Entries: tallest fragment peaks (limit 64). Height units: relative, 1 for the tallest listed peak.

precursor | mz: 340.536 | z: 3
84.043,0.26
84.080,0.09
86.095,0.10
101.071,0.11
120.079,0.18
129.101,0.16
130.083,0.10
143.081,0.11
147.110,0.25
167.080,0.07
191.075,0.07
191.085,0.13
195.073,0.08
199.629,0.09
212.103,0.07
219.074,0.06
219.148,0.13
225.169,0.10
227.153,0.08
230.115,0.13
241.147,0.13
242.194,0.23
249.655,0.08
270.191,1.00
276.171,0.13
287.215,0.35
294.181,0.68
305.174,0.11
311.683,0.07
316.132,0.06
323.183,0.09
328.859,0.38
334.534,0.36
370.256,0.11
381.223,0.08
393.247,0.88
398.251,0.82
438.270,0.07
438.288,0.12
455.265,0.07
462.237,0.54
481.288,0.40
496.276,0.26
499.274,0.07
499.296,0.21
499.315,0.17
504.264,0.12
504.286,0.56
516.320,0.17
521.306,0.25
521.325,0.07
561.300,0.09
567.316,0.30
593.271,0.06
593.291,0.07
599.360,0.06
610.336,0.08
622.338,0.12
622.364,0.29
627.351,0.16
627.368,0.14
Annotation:
mz,ion
294.181,y_2
393.247,y_3
521.306,y_4
622.364,y_5
311.683,y_5++
270.191,b_2
398.251,b_3
199.629,b_3++
499.296,b_4
627.351,b_5
129.101,y_1-H2O
276.171,y_2-H2O
504.286,y_4-NH3
381.223,b_3-NH3
481.288,b_4-H2O
241.147,b_4-H2O++
610.336,b_5-NH3
305.174,b_5-H2O++
242.194,a_2
370.256,a_3
599.360,a_5
334.534,p-H2O+++
212.103,internal QT-H2O
230.115,internal QT
84.043,Q-NH3 immonium
84.080,K-NH3 immonium
86.095,L/I immonium
101.071,Q immonium
120.079,F immonium
Rank 1: RLQTQVFK (near certain, 99%)
Chemical formula: C46H78N14O12; Explained intensity: 63%; Cleavages seen: 5 of 7; Protein: Small ribosomal subunit protein uS4 (RPS9, P46781); Location: 109-116; Observed mass: 1018.586 Da; Stretches of unproven order: R1-L2, F7-K8

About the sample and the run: In terms of species, the sample is from Homo sapiens. Tryptic peptides from 4 µg cell lysate, injected onto 2 m monolithic silica C18 capillary column (100 µm i.d.), 8 h gradient at 500 nL/min, TripleTOF 5600. Conditions of this sample: material: induced pluripotent stem cells; strain: 32R1-P32. Digestion protease: trypsin. The experiment used TripleTOF 5600 as its mass spectrometer.